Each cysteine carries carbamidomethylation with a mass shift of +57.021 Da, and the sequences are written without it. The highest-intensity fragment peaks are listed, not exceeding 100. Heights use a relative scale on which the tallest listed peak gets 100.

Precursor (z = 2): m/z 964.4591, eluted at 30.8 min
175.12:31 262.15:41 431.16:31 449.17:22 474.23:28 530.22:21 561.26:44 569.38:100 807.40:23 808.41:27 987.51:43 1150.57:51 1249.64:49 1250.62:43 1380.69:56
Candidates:
* EGFDVMVYTSDDPIIAR - 0.90
Modifications: none; Share of listed intensity explained: 66%; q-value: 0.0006; Measured neutral mass: 1926.904 Da; Order not shown by the fragments: E1-D4, T9-D12, P13-A16
Fragment assignments:
175.12,y1
431.16,b4-H2O
449.17,b4
530.22,b5-H2O
569.38,y5
987.51,y9
1150.57,y10
1249.64,y11
1380.69,y12

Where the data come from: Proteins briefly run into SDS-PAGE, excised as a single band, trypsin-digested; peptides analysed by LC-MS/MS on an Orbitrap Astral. Protease for the digest: trypsin. Tandem mass spectra were obtained on Orbitrap Astral.